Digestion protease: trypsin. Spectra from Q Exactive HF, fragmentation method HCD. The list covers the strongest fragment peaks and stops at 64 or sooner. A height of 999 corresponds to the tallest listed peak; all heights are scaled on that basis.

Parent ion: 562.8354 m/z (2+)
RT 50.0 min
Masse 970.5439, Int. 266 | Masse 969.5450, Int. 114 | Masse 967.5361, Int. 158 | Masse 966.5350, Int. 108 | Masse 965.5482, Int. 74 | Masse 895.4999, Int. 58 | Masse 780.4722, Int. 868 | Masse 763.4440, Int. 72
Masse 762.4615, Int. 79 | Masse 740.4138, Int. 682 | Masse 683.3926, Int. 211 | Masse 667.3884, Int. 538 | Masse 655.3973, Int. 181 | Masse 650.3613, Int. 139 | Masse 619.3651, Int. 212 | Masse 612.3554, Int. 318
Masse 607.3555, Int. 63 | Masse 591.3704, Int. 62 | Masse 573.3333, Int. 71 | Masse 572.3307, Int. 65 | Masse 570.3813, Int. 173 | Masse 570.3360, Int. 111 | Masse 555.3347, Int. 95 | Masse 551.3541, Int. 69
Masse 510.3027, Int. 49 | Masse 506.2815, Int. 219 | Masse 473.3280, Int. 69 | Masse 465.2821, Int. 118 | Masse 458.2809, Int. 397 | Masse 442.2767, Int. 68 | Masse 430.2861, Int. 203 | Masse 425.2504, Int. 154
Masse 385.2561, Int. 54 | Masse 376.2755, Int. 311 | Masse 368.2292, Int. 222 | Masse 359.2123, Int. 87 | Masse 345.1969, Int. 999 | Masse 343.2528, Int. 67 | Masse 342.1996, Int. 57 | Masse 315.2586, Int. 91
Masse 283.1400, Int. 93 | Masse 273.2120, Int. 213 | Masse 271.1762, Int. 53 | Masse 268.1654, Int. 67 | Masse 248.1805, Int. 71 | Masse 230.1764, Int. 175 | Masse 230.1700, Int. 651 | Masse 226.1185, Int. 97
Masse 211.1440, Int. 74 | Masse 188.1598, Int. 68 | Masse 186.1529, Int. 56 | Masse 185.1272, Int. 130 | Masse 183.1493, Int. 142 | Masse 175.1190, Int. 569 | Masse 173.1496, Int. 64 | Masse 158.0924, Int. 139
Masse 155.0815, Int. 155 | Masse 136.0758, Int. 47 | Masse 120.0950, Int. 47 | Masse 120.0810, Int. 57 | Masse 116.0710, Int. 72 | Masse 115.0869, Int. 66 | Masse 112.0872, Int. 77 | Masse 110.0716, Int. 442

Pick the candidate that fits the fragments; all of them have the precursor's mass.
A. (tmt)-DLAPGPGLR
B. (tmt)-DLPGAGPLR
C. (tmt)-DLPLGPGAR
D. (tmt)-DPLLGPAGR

Option B, (tmt)-DLPGAGPLR. Matched b and y ions per candidate: 7 for A, 12 for B, 7 for C and 5 for D.

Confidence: confident, 99%
What each peak is: y1 = 175.1190, y3 = 385.2561, y4 = 442.2767, y6 = 570.3360, y7 = 667.3884, y8 = 780.4722, b1 = 345.1969, b2 = 458.2809, b3 = 555.3347, b4 = 612.3554, b5 = 683.3926, b6 = 740.4138, y1-NH3 = 158.0924, y2-NH3 = 271.1762, y3-NH3 = 368.2292, y4-NH3 = 425.2504, y7-NH3 = 650.3613, y8-NH3 = 763.4440, a2 = 430.2861, a5 = 655.3973, int. PG = 155.0815, int. LP-CO = 183.1493, int. LP = 211.1440, int. PGA = 226.1185, int. LPG = 268.1654, int. PGAG = 283.1400, R-NH3 immonium = 112.0872, whole tag = 230.1700